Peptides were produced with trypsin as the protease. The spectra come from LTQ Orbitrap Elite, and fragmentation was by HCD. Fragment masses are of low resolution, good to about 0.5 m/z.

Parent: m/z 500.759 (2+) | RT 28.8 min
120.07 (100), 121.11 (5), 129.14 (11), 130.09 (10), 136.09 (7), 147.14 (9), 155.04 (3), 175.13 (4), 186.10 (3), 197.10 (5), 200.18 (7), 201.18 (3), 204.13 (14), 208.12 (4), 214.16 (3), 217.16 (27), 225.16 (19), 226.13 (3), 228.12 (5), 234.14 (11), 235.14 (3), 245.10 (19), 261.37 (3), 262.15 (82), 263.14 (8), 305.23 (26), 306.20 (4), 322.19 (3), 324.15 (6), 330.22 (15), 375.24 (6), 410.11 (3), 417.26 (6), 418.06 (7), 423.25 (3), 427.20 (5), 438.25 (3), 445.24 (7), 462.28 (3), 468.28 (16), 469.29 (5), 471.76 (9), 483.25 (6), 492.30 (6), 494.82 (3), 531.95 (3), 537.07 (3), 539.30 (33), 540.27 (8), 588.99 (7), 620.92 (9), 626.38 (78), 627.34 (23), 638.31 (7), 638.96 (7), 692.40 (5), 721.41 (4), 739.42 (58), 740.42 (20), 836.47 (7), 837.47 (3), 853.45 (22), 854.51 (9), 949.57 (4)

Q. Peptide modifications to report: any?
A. No reportable modification.

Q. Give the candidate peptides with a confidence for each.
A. FNISAYTGK, probability 99%

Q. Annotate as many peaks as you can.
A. 147.14 is y1, 204.13 is y2, 305.23 is y3, 468.28 is y4, 539.30 is y5, 626.38 is y6, 739.42 is y7, 853.45 is y8, 427.20 is y8 2+, 262.15 is b2, 375.24 is b3, 462.28 is b4, 129.14 is y1-H2O, 186.10 is y2-H2O, 721.41 is y7-H2O, 245.10 is b2-NH3, 445.24 is b4-NH3, 234.14 is a2, 136.09 is imm. Y, 469.29 is y4 iso1, 540.27 is y5 iso1, 627.34 is y6 iso1, 740.42 is y7 iso1

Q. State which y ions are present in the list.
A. y1, y2, y3, y4, y5, y6, y7 and y8.

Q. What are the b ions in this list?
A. b2, b3 and b4.